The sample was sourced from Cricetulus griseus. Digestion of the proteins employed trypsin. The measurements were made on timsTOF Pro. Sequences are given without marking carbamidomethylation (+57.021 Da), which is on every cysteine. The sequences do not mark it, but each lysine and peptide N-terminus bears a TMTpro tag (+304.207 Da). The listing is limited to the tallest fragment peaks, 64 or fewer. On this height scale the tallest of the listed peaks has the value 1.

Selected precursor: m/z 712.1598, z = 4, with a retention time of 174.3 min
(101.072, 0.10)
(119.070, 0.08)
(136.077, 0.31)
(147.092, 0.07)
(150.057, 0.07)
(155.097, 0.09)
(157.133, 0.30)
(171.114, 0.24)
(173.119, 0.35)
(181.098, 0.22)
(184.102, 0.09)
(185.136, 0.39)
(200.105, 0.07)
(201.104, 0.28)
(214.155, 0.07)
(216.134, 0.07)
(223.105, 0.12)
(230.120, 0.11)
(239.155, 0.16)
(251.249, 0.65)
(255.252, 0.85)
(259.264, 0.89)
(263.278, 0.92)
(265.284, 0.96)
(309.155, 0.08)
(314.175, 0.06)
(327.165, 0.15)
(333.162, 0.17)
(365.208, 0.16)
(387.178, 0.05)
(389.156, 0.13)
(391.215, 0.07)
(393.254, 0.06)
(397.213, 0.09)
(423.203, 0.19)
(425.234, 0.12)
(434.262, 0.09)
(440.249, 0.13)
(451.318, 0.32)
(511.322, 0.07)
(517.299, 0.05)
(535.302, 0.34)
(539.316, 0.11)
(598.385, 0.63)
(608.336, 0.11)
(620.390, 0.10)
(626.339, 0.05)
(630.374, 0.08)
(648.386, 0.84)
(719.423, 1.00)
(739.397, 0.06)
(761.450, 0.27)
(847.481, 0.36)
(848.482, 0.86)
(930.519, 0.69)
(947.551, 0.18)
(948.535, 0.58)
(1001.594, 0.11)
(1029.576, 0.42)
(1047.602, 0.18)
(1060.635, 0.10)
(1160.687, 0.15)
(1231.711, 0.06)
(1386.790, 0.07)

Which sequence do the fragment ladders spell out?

The precursor appears at m/z 712.1598 with charge 4+; its neutral mass is 2844.610 Da.

y ions read from the C-terminal end; the starting point is water plus a proton (19.018):
y1 451.318: +432.300 = K(+304.21)
y2 598.385: +147.067 = F
y3 761.450: +163.065 = Y
y4 848.482: +87.032 = S
y5 947.551: +99.069 = V
y6 1060.635: +113.084 = L/I
y(n) 1386.790: +326.155 = a gap, not read here
Between the last y ion and the whole peptide (MH+): 1458.83 = a gap, not read here

With a proton (1.007) as the starting point, the b ladder from the N-terminus reads:
b2 535.302: +534.295 = perhaps E + T, after taking off the terminal +304.21 (order unknown)
b3 648.386: +113.084 = L/I
b4 719.423: +71.037 = A
b5 847.481: +128.058 = Q
b6 948.535: +101.054 = T
b7 1047.602: +99.067 = V
b8 1160.687: +113.085 = L/I
b9 1231.711: +71.024 = A

Between the cleavages of b 1231.711 and y 1386.790, by the precursor mass: 228.12 = perhaps D + L/I, or E + V (order unknown)

Sequence with mass gaps: <534.295>LAQTVLA<228.12><326.155>LVSYFK. L = Leu or Ile.

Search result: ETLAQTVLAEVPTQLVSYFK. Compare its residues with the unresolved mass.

(+304.21)-ET weighs 534.297, for the gap of 534.295.
EV weighs 228.111, for the gap of 228.12.
PTQ weighs 326.159, for the gap of 326.155.
Total: 2844.613 Da calculated, 2844.610 Da from the precursor.

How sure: 99%
Peaks accounted for: immonium Q at 101.072, immonium Y at 136.077, internal PTQ-H2O at 309.155, internal PTQ at 327.165, internal PTQL at 440.249, y1 at 451.318, b2-H2O at 517.299, b2 at 535.302, internal PTQLV at 539.316, y2 at 598.385, a3 at 620.390, b3-H2O at 630.374, b3 at 648.386, b4 at 719.423, y3 at 761.450, b5 at 847.481, y4 at 848.482, b6-H2O at 930.519, y5 at 947.551, b6 at 948.535, b7-H2O at 1029.576, b7 at 1047.602, y6 at 1060.635, b8 at 1160.687, b9 at 1231.711, y9 at 1386.790